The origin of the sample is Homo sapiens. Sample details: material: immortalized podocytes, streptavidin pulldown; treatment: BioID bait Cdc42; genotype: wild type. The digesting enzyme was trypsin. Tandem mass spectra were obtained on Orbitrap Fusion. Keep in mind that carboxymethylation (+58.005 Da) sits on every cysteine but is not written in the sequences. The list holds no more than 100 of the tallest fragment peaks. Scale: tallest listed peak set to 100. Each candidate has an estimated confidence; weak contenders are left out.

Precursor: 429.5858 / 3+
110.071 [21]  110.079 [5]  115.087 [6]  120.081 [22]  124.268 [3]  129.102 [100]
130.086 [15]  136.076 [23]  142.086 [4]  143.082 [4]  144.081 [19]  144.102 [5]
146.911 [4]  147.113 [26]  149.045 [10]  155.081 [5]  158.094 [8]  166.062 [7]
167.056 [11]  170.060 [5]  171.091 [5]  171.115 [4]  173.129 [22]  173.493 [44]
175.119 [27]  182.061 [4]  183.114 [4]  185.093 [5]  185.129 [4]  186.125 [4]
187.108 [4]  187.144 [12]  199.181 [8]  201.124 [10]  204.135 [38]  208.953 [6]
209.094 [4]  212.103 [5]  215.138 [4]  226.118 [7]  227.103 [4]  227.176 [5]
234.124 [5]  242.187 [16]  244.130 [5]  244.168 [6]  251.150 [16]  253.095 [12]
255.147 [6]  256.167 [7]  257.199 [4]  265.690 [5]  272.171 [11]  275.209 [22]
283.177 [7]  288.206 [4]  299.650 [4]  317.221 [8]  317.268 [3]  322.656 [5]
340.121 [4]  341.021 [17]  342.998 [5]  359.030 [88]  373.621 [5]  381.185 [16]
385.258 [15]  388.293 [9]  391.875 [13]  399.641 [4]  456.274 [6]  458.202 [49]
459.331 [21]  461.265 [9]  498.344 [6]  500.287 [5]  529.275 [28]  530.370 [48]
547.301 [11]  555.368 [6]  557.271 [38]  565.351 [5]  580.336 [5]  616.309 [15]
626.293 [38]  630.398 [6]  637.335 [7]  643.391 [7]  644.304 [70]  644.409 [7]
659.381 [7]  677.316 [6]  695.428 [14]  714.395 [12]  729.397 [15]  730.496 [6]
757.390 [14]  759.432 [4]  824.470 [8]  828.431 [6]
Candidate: (+27.99)-ERSGVSLAALKK (35%); alternatively ERS(+27.99)GVSLAALKK (35%); alternatively other (30%)
Measured neutral mass: 1285.736 Da
Peak labels (best match): 129.10 = y1-H2O+, 130.09 = y1-NH3+, 147.11 = y1+, 226.12 = int(SGV-H2O), 244.13 = int(SGV), 256.17 = int(LAA), 257.20 = y2-H2O+, 265.69 = y5++, 275.21 = y2+, 322.66 = b6++, 388.29 = y3+, 458.20 = b4+, 459.33 = y4+, 529.28 = a5+, 530.37 = y5+, 557.27 = b5+, 616.31 = a6+, 626.29 = b6-H2O+, 644.30 = b6+, 729.40 = a7+, 730.50 = y7+, 757.39 = b7+, 828.43 = b8+